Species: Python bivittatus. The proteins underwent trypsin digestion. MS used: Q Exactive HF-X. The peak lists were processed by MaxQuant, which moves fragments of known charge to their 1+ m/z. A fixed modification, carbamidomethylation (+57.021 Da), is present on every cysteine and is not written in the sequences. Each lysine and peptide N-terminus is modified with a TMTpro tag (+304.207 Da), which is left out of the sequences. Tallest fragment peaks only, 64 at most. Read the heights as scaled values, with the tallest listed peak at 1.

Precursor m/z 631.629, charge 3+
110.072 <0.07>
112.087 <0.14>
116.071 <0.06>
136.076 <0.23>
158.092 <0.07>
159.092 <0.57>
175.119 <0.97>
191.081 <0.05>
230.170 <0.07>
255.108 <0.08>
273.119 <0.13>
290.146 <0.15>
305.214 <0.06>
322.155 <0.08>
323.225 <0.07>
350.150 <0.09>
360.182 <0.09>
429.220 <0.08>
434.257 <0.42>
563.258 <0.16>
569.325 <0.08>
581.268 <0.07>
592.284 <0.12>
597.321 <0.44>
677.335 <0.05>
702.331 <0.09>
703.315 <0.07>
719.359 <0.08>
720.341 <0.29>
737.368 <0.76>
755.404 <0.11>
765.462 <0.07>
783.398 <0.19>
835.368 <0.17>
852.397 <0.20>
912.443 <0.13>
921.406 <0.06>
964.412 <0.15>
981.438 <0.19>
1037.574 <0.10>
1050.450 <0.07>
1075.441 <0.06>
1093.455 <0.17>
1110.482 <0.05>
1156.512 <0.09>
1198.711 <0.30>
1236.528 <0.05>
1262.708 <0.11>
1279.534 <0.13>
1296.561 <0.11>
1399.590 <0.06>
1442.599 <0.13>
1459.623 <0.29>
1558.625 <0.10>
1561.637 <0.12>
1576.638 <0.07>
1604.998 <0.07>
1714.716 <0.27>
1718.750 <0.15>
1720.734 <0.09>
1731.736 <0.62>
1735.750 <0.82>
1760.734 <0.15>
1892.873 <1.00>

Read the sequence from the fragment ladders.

Given a precursor m/z of 631.629 and a charge of 3+, the neutral mass equals 1891.865 Da.

Reading from the C-terminal end, the y series starts at water plus a proton (19.018):
y1 175.119: +156.101 = R
y2 290.146: +115.027 = D
y ion 737.368: +447.222 = an open gap
y ion 852.397: +115.029 = D
y ion 981.438: +129.041 = E
y ion 1110.482: +129.044 = E
y ion 1296.561: +186.079 = W
y ion 1459.623: +163.062 = Y
From the last y ion to the whole peptide (MH+): 433.25 = E with the terminal +304.21

b ions in order from the N-terminus, measured from a proton (1.007):
b1 434.257: +433.250 = E with the terminal +304.21
b2 597.321: +163.064 = Y
b3 783.398: +186.077 = W
b4 912.443: +129.045 = E
b6 1156.512: +244.069 = a gap that fits D + E, or M(+15.99) + P (order open)
b ion 1718.750: +562.238 = an open gap
Remainder from the last b ion to MH+ minus water: 156.11 = R

These steps get as far as EYWEED<447.222>DR, leaving the gaps open.

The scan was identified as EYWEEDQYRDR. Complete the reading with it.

447.222 = QYR (calculated 447.223)
The whole peptide comes to 1891.866 Da, against 1891.865 measured.

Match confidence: 99%
Peak identities:
* 112.087 = immonium R-NH3
* 136.076 = immonium Y
* 158.092 = y1-NH3
* 159.092 = immonium W
* 175.119 = y1
* 273.119 = y2-NH3
* 290.146 = y2
* 305.214 = cleaved tag
* 322.155 = int(YW-CO)
* 350.150 = int(YW)
* 360.182 = y5-H2O²⁺
* 429.220 = y3-NH3
* 434.257 = b1
* 563.258 = int(DQYR)
* 569.325 = a2
* 592.284 = y4-NH3
* 597.321 = b2
* 719.359 = y5-H2O
* 720.341 = y5-NH3
* 737.368 = y5
* 755.404 = a3
* 783.398 = b3
* 835.368 = y6-NH3
* 852.397 = y6
* 912.443 = b4
* 964.412 = y7-NH3
* 981.438 = y7
* 1093.455 = y8-NH3
* 1110.482 = y8
* 1156.512 = b6
* 1279.534 = y9-NH3
* 1296.561 = y9
* 1442.599 = y10-NH3
* 1459.623 = y10
* 1718.750 = b10
* 1892.873 = p